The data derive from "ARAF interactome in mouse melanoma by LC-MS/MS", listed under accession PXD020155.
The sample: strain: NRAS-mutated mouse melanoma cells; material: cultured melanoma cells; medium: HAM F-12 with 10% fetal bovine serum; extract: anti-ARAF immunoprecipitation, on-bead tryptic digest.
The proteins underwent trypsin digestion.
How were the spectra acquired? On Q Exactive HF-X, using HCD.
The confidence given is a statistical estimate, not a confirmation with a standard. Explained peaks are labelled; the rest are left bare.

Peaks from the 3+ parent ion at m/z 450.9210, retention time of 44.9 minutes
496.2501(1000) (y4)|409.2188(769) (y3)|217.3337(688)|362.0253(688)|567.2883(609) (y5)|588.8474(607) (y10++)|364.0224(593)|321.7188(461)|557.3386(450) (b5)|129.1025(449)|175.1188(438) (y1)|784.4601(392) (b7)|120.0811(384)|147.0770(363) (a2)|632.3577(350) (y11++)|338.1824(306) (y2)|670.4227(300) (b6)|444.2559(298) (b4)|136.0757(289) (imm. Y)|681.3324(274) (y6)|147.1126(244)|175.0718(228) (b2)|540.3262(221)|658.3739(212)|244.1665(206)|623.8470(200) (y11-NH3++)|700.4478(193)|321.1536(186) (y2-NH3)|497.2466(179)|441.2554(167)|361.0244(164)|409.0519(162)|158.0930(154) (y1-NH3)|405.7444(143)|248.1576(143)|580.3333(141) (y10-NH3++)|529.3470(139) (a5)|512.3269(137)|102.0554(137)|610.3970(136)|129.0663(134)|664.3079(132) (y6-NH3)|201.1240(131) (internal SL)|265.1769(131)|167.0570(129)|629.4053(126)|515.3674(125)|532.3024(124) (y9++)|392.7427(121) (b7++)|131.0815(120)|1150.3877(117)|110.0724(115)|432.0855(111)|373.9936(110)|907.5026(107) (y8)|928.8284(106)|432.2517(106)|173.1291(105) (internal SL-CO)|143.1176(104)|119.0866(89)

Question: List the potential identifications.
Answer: SSLRLLNASAYR
Confidence in the match: 0.99
Likely co-fragmented peptide: GRLNVLANVIRK, 3+, precursor 451.62. Ions: 147.11 = y1, 441.26 = b4, 515.37 = y4, 540.33 = b5, 629.41 = y5, 700.45 = y6